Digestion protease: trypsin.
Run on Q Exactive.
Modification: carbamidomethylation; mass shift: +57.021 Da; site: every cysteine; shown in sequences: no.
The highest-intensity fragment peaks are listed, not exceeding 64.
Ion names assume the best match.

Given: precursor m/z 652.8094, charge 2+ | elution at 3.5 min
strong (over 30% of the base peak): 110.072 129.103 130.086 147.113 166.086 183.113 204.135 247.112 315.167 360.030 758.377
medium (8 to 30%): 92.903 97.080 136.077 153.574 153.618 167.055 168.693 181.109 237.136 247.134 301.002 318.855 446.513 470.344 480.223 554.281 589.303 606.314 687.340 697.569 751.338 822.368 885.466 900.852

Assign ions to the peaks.
147.113 (y1 +K) | 204.135 (y2 +G) | 751.338 (y7) | 822.368 (y8 +A) | 480.223 (y9²⁺ +H) | 247.112 (b2 +VM[Oxidation]) | 554.281 (b5 +VHA) | 129.103 (y1-H2O) | 130.086 (y1-NH3) | 315.167 (y3-NH3) | 687.340 (y7-CH4SO) | 758.377 (y8-CH4SO) | 183.113 (b2-CH4SO) | 110.072 (immonium H)

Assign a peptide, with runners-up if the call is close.
VM[Oxidation]VHAM[Oxidation]GTNQGK 99%

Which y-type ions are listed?
y1, y2, y7, y8 and y9.

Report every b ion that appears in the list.
b2 and b5.

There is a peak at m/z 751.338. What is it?
At m/z 751.338: y7, corresponding to the last 7 residues (MGTNQGK), charge 1+.